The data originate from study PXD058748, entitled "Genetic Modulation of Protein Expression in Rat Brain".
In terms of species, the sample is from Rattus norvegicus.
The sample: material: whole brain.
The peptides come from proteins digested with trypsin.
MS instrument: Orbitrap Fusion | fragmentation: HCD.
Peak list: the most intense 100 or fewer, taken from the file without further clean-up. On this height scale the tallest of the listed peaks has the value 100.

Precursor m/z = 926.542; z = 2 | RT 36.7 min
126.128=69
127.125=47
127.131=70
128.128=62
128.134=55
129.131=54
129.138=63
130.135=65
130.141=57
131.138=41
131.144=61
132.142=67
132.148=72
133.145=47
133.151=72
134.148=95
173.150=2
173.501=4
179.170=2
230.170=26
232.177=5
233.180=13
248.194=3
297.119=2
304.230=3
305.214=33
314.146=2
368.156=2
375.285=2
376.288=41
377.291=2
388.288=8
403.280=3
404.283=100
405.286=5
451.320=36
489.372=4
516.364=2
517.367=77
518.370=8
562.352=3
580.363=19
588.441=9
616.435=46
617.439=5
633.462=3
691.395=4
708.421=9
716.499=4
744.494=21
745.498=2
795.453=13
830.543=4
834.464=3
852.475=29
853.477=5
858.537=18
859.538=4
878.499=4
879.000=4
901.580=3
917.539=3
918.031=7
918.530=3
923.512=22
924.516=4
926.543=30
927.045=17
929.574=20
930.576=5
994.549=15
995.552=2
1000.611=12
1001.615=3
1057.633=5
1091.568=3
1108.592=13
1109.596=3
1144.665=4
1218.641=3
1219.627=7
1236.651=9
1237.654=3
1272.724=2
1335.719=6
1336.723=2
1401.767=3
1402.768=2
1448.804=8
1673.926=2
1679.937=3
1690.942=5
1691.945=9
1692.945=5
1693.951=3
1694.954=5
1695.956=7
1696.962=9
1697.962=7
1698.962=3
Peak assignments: y1 +K(tmtpro) (451.320), y2 +E (580.363), y3 +Q (708.421), y4 +S (795.453), y5 +G (852.475), y6 +A (923.512), y7 +A (994.549), y8 +N (1108.592), y9 +Q (1236.651), y10 +V (1335.719), y11 +L (1448.804), b1 +(tmtpro)-V (404.283), b2 +L (517.367), b3 +V (616.435), b4 +Q (744.494), b5 +N (858.537), b6 +A (929.574), b7 +A (1000.611), b8 +G (1057.633), b9 +S (1144.665), b10 +Q (1272.724), b11 +E (1401.767), y2-H2O (562.352), y3-NH3 (691.395), y5-H2O (834.464), y8-NH3 (1091.568), y9-H2O (1218.641), y9-NH3 (1219.627), a1 (376.288), a2 (489.372), a3 (588.441), a4 (716.499), a5 (830.543), a6 (901.580), p-H2O 2+ (917.539), p-NH3 2+ (918.031), p 2+ (926.543), internal QNA (314.146), tag ion (305.214), reporter ion (126.128), reporter ion (127.125), reporter ion (127.131), reporter ion (128.128), reporter ion (128.134), reporter ion (129.131), reporter ion (129.138), reporter ion (130.135), reporter ion (130.141), reporter ion (131.138), reporter ion (131.144), reporter ion (132.142), reporter ion (132.148), reporter ion (133.145), reporter ion (133.151), reporter ion (134.148), a1 13C (377.291), b1 13C (405.286), b2 13C (518.370), b3 13C (617.439), b4 13C (745.498), y5 13C (853.477), b5 13C (859.538), p-NH3 2+ 13C (918.530), y6 13C (924.516), p 2+ 13C (927.045), b6 13C (930.576), y7 13C (995.552), b7 13C (1001.615), y8 13C (1109.596), y9 13C (1237.654), y10 13C (1336.723), b11 13C (1402.768)
Rank 1: (tmtpro)-VLVQNAAGSQEK(tmtpro) (99%)
Elemental formula: C68[13C]14H140N18[15N]4O25
Bond coverage: 11 of 11
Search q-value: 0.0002
Neutral mass: 1851.069 Da